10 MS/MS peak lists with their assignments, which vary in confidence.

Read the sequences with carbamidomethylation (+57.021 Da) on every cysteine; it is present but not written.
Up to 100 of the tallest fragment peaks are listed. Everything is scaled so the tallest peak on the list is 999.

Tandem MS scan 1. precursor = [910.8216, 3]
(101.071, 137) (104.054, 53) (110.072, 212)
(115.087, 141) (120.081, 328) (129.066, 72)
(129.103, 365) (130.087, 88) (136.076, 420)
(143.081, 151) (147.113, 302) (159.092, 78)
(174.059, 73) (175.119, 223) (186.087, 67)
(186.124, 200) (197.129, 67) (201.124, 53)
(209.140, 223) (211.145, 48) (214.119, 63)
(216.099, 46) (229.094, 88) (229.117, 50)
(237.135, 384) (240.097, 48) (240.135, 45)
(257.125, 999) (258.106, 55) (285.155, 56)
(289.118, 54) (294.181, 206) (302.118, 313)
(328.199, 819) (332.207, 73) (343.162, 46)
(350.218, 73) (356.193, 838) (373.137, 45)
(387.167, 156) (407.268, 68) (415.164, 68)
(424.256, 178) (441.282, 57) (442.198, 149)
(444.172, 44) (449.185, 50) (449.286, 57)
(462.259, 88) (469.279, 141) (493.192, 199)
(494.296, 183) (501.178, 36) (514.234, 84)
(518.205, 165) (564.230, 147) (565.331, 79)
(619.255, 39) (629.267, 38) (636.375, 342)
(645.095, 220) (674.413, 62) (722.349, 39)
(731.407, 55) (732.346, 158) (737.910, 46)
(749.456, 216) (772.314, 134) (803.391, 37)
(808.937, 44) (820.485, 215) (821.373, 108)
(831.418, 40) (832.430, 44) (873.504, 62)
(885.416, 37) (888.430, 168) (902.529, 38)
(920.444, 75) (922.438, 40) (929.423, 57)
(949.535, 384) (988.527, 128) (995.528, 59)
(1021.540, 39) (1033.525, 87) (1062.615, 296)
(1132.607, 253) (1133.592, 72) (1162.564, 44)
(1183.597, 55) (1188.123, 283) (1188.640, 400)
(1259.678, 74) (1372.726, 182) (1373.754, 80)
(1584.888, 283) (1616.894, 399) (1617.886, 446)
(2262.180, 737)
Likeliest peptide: AANVISANNMKPESQLLEAIAASLFK
Match confidence: very strong
Close rivals: n/a
Precursor mass error: +0.3 ppm
Residues the ladder does not order: S6-N8, N9-K11, P12-L16
Ions assigned: 147.113: y1, 294.181: y2, 407.268: y3, 494.296: y4, 565.331: y5, 636.375: y6, 749.456: y7, 820.485: y8, 949.535: y9, 1062.615: y10, 1616.894: y15, 808.937: y15²⁺, 995.528: y18²⁺, 2262.180: y21, 1188.123: y22²⁺, 143.081: b2, 257.125: b3, 356.193: b4, 469.279: b5, 129.103: y1-H2O, 130.087: y1-NH3, 1373.754: y13-NH3, 240.097: b3-NH3, 115.087: a2, 328.199: a4, 441.282: a5, 186.087: internal AN, 186.124: internal NV-CO, 201.124: internal IS, 214.119: internal NV, 216.099: internal SQ, 229.094: internal NN, 285.155: internal ANV, 101.071: imm. Q, 104.054: imm. M, 120.081: imm. F, 1617.886: y15 13C

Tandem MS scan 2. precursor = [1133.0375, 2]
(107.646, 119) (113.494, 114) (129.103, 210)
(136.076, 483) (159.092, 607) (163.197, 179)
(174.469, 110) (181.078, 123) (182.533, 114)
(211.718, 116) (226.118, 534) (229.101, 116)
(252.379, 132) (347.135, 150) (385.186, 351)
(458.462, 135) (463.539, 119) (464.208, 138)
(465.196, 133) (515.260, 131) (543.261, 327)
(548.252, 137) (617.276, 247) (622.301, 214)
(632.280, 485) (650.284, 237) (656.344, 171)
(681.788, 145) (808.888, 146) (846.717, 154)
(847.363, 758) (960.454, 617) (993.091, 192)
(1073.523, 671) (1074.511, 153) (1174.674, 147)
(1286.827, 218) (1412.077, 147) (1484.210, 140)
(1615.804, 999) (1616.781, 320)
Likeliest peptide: GSVYGWPMSNIILTECYFK
Match confidence: strong
Close rivals: n/a
Precursor mass error: -1.8 ppm
Residues the ladder does not order: G1-G5, P7-I11, T14-E15, C16-K19
Ions assigned: 617.276: y4, 847.363: y6, 960.454: y7, 1073.523: y8, 1615.804: y13, 464.208: b5, 650.284: b6, 129.103: y1-H2O, 226.118: b3-H2O, 632.280: b6-H2O, 622.301: a6, 229.101: internal PM, 543.261: internal PMSNI, 656.344: internal PMSNII, 136.076: imm. Y, 159.092: imm. W

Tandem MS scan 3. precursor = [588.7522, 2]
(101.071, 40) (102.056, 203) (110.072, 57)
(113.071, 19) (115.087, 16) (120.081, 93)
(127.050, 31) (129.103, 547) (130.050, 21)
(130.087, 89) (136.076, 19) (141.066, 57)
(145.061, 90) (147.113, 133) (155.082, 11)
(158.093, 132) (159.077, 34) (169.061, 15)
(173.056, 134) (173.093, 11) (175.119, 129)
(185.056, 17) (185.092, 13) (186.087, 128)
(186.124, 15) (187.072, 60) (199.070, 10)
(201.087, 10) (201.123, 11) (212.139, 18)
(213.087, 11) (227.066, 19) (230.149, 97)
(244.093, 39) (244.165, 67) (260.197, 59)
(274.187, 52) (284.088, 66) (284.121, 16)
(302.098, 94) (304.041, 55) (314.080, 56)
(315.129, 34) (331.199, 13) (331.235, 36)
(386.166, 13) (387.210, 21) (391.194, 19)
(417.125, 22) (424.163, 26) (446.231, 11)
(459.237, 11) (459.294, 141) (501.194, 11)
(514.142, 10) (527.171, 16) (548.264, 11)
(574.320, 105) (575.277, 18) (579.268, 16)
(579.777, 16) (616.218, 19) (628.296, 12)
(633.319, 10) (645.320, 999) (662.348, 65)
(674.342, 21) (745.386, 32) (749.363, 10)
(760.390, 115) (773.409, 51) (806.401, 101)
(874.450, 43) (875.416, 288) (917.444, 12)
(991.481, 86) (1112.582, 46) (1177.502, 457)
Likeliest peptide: DGEDDADGAALK
Match confidence: very strong
Close rivals: n/a
Precursor mass error: -3.7 ppm
Residues the ladder does not order: D1-G2, D5-A6, G8-A9
Ions assigned: 147.113: y1, 260.197: y2, 331.235: y3, 459.294: y5, 574.320: y6, 760.390: y8, 875.416: y9, 173.056: b2, 302.098: b3, 417.125: b4, 129.103: y1-H2O, 130.087: y1-NH3, 284.088: b3-H2O, 514.142: b5-H2O, 145.061: a2, 244.093: internal ADG, 315.129: internal ADGA, 102.056: imm. E

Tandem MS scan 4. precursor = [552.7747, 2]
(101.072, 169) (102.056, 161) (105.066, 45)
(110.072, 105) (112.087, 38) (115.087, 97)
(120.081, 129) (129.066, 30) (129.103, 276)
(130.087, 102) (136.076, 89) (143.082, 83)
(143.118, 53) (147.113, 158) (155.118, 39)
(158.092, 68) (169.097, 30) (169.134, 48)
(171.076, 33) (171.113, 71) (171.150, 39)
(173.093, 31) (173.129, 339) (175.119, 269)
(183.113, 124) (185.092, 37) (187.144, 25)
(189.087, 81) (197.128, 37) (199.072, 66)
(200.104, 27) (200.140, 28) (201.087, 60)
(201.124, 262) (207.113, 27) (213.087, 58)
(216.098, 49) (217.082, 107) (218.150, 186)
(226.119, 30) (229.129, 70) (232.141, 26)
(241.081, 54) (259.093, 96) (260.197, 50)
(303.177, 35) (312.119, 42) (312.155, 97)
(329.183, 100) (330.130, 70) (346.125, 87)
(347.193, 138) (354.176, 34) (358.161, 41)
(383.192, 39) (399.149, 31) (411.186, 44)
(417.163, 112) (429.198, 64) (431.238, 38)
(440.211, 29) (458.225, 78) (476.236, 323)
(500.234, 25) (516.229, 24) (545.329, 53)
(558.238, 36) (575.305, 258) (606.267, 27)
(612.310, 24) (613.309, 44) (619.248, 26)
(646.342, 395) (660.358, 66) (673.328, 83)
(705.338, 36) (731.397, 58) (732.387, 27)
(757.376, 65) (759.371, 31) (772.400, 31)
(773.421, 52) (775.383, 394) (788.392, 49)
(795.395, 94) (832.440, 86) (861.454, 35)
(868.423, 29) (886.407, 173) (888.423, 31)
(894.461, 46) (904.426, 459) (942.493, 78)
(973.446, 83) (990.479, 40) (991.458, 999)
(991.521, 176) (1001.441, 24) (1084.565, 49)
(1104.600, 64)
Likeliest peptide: LSEDDVEVAK
Match confidence: weak
Close rivals: LSDEDVEVAK (very weak)
Ions assigned, taking the likeliest candidate: 147.113: y1, 218.150: y2, 545.329: y5, 660.358: y6, 775.383: y7, 904.426: y8, 991.458: y9, 201.124: b2, 129.103: y1-H2O, 130.087: y1-NH3, 200.140: y2-H2O, 757.376: y7-H2O, 973.446: y9-H2O, 183.113: b2-H2O, 312.155: b3-H2O, 173.129: a2, 330.130: internal DDV, 102.056: imm. E

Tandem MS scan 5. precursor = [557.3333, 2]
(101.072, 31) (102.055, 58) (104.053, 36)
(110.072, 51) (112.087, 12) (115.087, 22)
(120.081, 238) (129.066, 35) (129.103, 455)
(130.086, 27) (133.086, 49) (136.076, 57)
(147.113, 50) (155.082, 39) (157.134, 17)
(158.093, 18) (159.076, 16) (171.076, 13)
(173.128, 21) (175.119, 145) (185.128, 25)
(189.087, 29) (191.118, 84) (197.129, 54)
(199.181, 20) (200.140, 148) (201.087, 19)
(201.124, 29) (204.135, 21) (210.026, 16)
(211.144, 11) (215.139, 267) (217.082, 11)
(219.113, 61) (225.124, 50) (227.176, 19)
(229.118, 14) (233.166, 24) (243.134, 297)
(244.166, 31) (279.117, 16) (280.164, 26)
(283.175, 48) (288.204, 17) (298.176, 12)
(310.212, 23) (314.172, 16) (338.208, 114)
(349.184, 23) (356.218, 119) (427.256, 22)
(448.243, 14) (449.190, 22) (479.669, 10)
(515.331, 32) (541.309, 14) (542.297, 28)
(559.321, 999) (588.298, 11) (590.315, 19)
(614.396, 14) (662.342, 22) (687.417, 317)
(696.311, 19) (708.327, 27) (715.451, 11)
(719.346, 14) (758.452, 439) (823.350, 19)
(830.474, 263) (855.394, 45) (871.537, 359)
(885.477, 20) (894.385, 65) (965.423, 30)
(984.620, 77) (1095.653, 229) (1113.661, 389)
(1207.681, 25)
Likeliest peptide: ELLAKPLSSR
Match confidence: very strong
Close rivals: n/a
Precursor mass error: -3.0 ppm
Residues the ladder does not order: P6-L7
Ions assigned: 175.119: y1, 349.184: y3, 559.321: y5, 280.164: y5²⁺, 687.417: y6, 758.452: y7, 871.537: y8, 984.620: y9, 243.134: b2, 356.218: b3, 427.256: b4, 158.093: y1-NH3, 541.309: y5-H2O, 542.297: y5-NH3, 225.124: b2-H2O, 338.208: b3-H2O, 102.055: a1, 215.139: a2, 1113.661: prec, 157.134: internal LA-CO, 173.128: internal LS-CO, 185.128: internal LA, 199.181: internal LL-CO, 200.140: internal AK, 201.124: internal LS, 211.144: internal PL, 227.176: internal LL, 298.176: internal PLS, 112.087: imm. R-NH3

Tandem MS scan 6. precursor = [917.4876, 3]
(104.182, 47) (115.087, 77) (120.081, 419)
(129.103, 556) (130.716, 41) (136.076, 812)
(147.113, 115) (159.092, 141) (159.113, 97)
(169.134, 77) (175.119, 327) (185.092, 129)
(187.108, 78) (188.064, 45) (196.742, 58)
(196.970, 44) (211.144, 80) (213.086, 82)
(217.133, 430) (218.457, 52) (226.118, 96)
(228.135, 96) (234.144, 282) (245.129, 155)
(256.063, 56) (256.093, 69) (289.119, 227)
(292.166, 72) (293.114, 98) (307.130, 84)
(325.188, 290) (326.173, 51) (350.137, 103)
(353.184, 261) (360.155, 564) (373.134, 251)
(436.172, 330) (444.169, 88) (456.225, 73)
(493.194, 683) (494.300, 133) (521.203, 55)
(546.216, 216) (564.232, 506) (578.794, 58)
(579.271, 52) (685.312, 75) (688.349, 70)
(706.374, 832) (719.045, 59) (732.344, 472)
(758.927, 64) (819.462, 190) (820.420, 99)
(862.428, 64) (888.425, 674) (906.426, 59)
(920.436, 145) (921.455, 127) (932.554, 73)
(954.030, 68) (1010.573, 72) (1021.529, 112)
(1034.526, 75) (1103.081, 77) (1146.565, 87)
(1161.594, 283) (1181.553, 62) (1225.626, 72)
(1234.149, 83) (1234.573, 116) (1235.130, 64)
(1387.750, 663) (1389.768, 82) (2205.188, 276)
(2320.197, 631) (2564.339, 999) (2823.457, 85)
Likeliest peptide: VSPFDGEINLYKPQMVLLPDFLSK
Match confidence: strong
Close rivals: n/a
Precursor mass error: +0.3 ppm
Residues the ladder does not order: V1-S2, G6-K12, P13-V16, P19-D20, F21-L22
Ions assigned: 147.113: y1, 234.144: y2, 494.300: y4, 706.374: y6, 819.462: y7, 932.554: y8, 1387.750: y12, 2205.188: y19, 2320.197: y20, 1234.149: y21²⁺, 2564.339: y22, 187.108: b2, 129.103: y1-H2O, 1225.626: y21-NH3²⁺, 159.113: a2, 360.155: internal PFD, 456.225: internal PQMV, 546.216: internal PFDGE, 120.081: imm. F, 136.076: imm. Y

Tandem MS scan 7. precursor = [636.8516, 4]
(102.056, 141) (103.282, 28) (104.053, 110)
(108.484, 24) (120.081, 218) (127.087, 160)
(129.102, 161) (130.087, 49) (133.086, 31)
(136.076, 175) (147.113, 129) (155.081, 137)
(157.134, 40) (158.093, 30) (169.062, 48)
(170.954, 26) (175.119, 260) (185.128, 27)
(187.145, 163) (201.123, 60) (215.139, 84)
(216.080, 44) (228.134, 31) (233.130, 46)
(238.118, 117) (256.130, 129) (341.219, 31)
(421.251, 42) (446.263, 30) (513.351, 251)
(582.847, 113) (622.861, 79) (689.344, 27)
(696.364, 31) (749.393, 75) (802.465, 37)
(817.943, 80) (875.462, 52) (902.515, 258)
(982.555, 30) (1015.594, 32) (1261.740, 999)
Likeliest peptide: GPTLLEALDMLEPPVRPSDKPLR
Match confidence: strong
Close rivals: n/a
Precursor mass error: -0.3 ppm
Residues the ladder does not order: G1-P2, L4-L8, D9-E12, P14-D19, K20-L22
Ions assigned: 175.119: y1, 513.351: y4, 582.847: y10²⁺, 1261.740: y11, 421.251: y11³⁺, 875.462: y15²⁺, 155.081: b2, 256.130: b3, 158.093: y1-NH3, 622.861: y11-NH3²⁺, 238.118: b3-H2O, 127.087: a2, 228.134: a3, 157.134: internal AL-CO, 185.128: internal AL, 187.145: internal TL-CO, 215.139: internal TL, 102.056: imm. E, 104.053: imm. M

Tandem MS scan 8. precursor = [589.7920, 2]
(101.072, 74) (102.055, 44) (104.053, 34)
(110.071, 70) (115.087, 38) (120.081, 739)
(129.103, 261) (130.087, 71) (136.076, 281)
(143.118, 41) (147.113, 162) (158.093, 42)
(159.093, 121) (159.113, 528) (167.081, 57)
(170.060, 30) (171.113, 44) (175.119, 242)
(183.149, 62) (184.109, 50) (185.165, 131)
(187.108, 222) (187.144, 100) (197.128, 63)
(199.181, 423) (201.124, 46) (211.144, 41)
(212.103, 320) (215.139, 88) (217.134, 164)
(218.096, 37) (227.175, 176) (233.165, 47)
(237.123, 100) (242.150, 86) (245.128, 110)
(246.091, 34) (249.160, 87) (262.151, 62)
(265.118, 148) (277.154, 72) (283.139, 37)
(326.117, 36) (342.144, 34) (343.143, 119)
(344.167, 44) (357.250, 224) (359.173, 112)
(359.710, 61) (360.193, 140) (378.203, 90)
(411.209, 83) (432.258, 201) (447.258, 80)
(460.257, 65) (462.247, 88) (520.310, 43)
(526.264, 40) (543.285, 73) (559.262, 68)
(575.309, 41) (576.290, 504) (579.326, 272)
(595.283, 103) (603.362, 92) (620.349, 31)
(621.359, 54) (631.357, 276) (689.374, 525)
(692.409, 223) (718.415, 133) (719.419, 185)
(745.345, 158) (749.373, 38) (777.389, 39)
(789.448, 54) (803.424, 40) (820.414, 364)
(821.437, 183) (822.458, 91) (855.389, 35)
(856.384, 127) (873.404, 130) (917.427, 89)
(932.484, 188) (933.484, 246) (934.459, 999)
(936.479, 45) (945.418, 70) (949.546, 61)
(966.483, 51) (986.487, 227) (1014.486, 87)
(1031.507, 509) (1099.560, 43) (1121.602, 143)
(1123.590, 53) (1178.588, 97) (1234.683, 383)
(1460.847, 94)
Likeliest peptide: FPNMINTWR
Match confidence: very strong
Close rivals: n/a
Precursor mass error: -0.7 ppm
Residues the ladder does not order: T7-W8
Ions assigned: 175.119: y1, 462.247: y3, 576.290: y4, 689.374: y5, 820.414: y6, 934.459: y7, 1031.507: y8, 245.128: b2, 359.173: b3, 158.093: y1-NH3, 559.262: y4-NH3, 917.427: y7-NH3, 1014.486: y8-NH3, 342.144: b3-NH3, 217.134: a2, 343.143: internal PNM, 104.053: imm. M, 120.081: imm. F, 159.093: imm. W

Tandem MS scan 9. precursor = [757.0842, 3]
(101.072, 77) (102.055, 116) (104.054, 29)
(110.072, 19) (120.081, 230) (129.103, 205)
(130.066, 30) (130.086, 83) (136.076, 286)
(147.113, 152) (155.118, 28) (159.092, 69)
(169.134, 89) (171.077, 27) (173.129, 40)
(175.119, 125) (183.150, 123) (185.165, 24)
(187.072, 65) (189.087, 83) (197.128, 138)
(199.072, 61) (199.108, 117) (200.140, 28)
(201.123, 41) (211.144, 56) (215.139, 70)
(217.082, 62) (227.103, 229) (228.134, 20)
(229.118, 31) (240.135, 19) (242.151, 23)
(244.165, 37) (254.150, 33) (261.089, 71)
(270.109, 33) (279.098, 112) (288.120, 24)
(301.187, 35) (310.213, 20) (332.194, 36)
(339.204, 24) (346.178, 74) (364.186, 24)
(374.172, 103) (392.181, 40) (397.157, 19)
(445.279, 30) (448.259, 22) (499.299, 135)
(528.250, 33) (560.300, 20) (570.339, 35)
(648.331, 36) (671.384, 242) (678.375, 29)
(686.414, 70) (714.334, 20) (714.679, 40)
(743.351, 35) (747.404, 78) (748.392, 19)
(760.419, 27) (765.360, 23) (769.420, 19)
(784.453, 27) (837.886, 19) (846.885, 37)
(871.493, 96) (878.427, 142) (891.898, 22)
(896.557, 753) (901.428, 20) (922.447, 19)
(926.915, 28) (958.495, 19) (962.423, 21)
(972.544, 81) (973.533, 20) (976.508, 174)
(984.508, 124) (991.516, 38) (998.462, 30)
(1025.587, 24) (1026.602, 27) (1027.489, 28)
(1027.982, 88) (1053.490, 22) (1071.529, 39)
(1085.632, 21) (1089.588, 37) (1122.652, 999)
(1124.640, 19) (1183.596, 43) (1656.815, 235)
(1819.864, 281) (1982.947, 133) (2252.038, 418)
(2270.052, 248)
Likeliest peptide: EGMPLPTVSSALLTSLTAPQVR with an M+1 precursor
Match confidence: strong
Close rivals: n/a
Residues the ladder does not order: E1-G2, M3-L5, P6-L12, P19-V21
Ions assigned: 175.119: y1, 499.299: y4, 570.339: y5, 671.384: y6, 784.453: y7, 871.493: y8, 972.544: y9, 1085.632: y10, 187.072: b2, 528.250: b5, 1183.596: b12, 397.157: b4-H2O, 102.055: a1, 101.072: imm. Q, 104.054: imm. M

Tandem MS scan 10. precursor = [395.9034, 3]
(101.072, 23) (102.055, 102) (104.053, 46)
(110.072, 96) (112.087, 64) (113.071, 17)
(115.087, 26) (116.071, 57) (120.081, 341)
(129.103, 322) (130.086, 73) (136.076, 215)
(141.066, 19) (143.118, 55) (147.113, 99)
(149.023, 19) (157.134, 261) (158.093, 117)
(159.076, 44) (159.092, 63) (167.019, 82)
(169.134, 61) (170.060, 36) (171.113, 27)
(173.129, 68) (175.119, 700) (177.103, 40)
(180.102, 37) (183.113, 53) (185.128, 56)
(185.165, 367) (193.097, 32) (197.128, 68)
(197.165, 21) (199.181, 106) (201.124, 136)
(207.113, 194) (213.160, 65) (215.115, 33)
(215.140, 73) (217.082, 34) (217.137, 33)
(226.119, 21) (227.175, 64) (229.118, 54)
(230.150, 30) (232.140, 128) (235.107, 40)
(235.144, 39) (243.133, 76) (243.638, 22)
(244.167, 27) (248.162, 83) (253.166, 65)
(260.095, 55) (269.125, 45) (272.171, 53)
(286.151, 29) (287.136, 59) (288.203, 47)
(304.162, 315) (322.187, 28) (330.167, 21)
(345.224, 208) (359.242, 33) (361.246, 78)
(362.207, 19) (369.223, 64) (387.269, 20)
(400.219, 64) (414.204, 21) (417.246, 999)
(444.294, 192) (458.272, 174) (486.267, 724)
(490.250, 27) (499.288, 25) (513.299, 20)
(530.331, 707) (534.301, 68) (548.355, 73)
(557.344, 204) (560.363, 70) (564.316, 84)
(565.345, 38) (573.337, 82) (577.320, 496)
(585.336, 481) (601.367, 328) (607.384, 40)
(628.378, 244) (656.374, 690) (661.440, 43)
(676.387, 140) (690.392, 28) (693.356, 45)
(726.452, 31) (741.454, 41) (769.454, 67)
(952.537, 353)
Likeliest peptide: LRSEVAILER
Match confidence: very strong
Close rivals: n/a
Precursor mass error: +0.5 ppm
Residues the ladder does not order: L1-E4
Ions assigned: 175.119: y1, 304.162: y2, 417.246: y3, 530.331: y4, 601.367: y5, 486.267: b4, 243.638: b4²⁺, 585.336: b5, 656.374: b6, 769.454: b7, 158.093: y1-NH3, 286.151: y2-H2O, 287.136: y2-NH3, 400.219: y3-NH3, 513.299: y4-NH3, 253.166: b2-NH3, 458.272: a4, 557.344: a5, 628.378: a6, 143.118: internal VA-CO, 157.134: internal AI-CO, 171.113: internal VA, 185.128: internal AI, 199.181: internal IL-CO, 201.124: internal EV-CO, 215.140: internal LE-CO, 217.082: internal SE, 227.175: internal IL, 229.118: internal EV, 243.133: internal LE, 102.055: imm. E, 112.087: imm. R-NH3

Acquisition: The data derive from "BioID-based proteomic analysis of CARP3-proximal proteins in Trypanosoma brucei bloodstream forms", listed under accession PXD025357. The sample originates from Trypanosoma brucei. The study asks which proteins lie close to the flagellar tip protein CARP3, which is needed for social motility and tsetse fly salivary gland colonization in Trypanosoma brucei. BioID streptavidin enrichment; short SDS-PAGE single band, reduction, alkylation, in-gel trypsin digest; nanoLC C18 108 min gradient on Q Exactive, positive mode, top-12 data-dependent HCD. Protein digestion was performed with trypsin. Spectra from Q Exactive. The peak lists were processed by MaxQuant, which moves fragments of known charge to their 1+ m/z.